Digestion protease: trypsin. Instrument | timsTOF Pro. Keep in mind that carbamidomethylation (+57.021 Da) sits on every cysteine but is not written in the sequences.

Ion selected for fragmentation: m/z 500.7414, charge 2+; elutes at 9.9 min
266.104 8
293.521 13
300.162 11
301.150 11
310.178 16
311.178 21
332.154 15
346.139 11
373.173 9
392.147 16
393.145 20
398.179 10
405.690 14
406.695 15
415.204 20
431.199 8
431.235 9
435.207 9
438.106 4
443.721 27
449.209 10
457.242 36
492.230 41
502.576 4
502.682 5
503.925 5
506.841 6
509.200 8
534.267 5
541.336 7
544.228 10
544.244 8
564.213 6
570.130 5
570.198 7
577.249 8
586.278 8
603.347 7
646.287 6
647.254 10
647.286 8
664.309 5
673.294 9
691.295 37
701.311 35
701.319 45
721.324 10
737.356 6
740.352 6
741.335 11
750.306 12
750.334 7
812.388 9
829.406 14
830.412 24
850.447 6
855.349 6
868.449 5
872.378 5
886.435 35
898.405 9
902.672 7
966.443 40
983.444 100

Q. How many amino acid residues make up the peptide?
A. It has 8 residues.

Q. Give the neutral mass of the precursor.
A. 999.468 Da; that is (m/z − 1.00728) times 2.

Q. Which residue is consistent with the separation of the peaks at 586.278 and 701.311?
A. The gap equals 115.033 and corresponds to aspartate (D), which has a residue mass of 115.027.

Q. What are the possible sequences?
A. NGKDEFYK (99%)

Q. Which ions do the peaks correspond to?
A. 310.178 = y2 +YK, 457.242 = y3 +F, 586.278 = y4 +E, 701.311 = y5 +D, 829.406 = y6 +K, 415.204 = y6^2, 886.435 = y7 +G, 443.721 = y7^2, 300.162 = b3 +NGK, 544.244 = b5 +DE, 691.295 = b6 +F, 812.388 = y6-17, 406.695 = y6-17^2, 435.207 = y7-17^2, 673.294 = b6-18, 492.230 = precursor-17^2, 301.150 = int(GKD), 373.173 = int(KDE), 392.147 = int(DEF)

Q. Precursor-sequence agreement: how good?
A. The m/z should be 500.7404 in theory, so the error is +2.1 ppm.

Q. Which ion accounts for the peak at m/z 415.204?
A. At m/z 415.204 the ion is y6^2, which denotes the last 6 residues (KDEFYK), charge 2+.

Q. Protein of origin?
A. Glutathione hydrolase proenzyme (BKM63_21675, A0A1J7C2X1), residues 215 to 222; it is shared, with other genes numbering 1.

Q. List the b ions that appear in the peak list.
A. b3, b5 and b6.